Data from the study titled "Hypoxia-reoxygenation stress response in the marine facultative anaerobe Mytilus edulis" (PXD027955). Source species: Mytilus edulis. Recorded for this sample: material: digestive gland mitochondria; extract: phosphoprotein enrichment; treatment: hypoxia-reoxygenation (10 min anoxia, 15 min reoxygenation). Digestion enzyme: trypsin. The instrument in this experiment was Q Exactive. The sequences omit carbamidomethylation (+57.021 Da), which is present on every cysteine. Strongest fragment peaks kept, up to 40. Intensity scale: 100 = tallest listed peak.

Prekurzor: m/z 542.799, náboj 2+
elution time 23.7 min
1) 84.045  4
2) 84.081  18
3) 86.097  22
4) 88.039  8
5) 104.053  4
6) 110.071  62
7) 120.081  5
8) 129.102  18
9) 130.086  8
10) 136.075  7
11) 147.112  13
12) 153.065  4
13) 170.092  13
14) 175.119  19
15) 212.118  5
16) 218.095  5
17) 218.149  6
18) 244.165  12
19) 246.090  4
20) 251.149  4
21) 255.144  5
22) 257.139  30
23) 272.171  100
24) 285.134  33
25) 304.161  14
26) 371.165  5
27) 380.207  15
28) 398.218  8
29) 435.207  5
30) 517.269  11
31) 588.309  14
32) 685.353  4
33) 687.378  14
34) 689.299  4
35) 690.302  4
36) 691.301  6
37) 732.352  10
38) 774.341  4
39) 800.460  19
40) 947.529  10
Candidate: HFIVAGGGGAAK (0.99)
Intensity explained: 55%
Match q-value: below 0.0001
Measured neutral mass: 1083.583 Da
Peak identities: 84.08 = imm K-NH3 | 86.10 = imm L/I | 110.07 = imm H | 120.08 = imm F | 129.10 = y1-H2O | 130.09 = y1-NH3 | 147.11 = y1 | 218.15 = y2 | 257.14 = a2 | 285.13 = b2 | 380.21 = b3-H2O | 398.22 = b3 | 517.27 = y7 | 588.31 = y8 | 687.38 = y9 | 800.46 = y10 | 947.53 = y11